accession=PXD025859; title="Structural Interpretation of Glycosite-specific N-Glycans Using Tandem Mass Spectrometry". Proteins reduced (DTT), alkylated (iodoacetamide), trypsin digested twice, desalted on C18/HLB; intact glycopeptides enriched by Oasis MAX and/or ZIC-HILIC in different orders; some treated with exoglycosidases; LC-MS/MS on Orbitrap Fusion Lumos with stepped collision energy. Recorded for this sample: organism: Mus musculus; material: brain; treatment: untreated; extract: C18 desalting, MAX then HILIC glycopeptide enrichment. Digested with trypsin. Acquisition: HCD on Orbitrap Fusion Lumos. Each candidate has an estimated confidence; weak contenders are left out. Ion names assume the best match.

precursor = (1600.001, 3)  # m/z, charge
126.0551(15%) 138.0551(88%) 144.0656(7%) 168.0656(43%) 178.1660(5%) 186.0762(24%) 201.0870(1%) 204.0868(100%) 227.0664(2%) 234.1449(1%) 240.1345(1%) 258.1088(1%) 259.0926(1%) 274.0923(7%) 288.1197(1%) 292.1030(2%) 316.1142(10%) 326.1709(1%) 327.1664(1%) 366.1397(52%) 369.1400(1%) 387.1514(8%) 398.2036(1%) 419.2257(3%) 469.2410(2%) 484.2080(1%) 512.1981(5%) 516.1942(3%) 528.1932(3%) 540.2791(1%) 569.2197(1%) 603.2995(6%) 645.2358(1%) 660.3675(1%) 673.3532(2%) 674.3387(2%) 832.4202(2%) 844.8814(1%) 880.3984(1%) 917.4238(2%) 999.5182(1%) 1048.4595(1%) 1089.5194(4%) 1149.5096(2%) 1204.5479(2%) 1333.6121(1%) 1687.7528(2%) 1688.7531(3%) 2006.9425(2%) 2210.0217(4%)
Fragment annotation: y5 = 603.2995, y6 +A = 674.3387, y8 +NE = 917.4238, y9 +M = 1048.4595, y10 +T = 1149.5096, b12 = 1333.6121, HexNAc fragment = 138.0551, HexNAc fragment = 144.0656, HexNAc-2H2O = 168.0656, HexNAc-H2O = 186.0762, HexNAc = 204.0868, HexHexNAc = 366.1397, HexHexNAcFuc = 512.1981, Hex2HexNAc = 528.1932, Y0 = 2006.9425, Y1 = 2210.0217, int(EA) = 201.0870, int(EE) = 259.0926
Interpretation: AVISMLNETMNEAPEETK, glycosylated (about 2791 Da of glycan, composition uncertain) 90%